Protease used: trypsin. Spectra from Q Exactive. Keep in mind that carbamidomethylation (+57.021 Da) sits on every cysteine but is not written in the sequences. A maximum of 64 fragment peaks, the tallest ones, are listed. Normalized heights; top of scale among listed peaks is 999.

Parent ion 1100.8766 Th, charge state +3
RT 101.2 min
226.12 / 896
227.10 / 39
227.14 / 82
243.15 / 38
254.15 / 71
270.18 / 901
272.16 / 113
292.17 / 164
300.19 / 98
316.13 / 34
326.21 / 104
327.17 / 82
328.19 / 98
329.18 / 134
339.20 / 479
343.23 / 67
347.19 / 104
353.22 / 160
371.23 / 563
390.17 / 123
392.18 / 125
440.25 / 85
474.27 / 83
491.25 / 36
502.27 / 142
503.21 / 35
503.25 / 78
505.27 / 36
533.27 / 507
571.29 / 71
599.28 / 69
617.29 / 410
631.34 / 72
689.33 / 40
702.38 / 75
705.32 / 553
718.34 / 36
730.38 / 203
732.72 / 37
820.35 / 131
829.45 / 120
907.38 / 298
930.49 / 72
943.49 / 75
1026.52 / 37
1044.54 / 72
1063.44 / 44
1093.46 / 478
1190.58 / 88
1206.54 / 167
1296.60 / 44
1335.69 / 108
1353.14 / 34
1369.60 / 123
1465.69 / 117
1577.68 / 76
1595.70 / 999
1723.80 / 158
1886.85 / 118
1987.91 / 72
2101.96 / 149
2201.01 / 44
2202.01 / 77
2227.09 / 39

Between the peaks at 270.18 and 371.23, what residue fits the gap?
Gap: 101.05 | Match: threonine (T) | Residue mass: 101.05

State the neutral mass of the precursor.
By the relation M = (m/z − 1.00728) × 3, M is 3299.608 Da.

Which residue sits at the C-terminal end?
Lysine (K).

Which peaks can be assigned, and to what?
347.19 [y3 +EAK] | 533.27 [y4 +W] | 705.32 [y6 +GD] | 820.35 [y7 +D] | 907.38 [y8 +S] | 1093.46 [y9 +W] | 1206.54 [y10 +I] | 1369.60 [y11 +Y] | 1595.70 [y13 +PE] | 1723.80 [y14 +K] | 1886.85 [y15 +Y] | 1987.91 [y16 +T] | 2101.96 [y17 +N] | 2201.01 [y18 +V] | 1296.60 [y21++ +YDI] | 1353.14 [y22++ +L] | 1465.69 [y24++ +PQ] | 270.18 [b3 +AVV] | 371.23 [b4 +T] | 329.18 [y3-H2O] | 1577.68 [y13-H2O] | 353.22 [b4-H2O] | 343.23 [a4] | 226.12 [internal PQ] | 227.10 [internal PE] | 292.17 [internal YK] | 300.19 [internal VVT] | 316.13 [internal WE] | 327.17 [internal TPQ] | 328.19 [internal DIV] | 339.20 [internal PQL] | 390.17 [internal PEY] | 392.18 [internal LYD] | 440.25 [internal TPQL] | 491.25 [internal YDIV] | 502.27 [internal PQLY] | 503.25 [internal PEYI] | 505.27 [internal LYDI] | 617.29 [internal PQLYD] | 689.33 [internal PEYIW] | 730.38 [internal PQLYDI] | 2202.01 [y18 isotope]

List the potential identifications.
1. AVVTPQLYDIVNTYKPEYIWSDGDWEAK, probability 0.99

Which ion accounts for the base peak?
At m/z 1595.70: y13, corresponding to the last 13 residues (PEYIWSDGDWEAK), charge 1+.

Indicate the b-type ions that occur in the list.
b3 and b4.

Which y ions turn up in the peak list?
y3, y4, y6, y7, y8, y9, y10, y11, y13, y14, y15, y16, y17, y18, y21, y22 and y24.

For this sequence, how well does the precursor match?
Calculated m/z: 1100.8748; error: +1.6 ppm.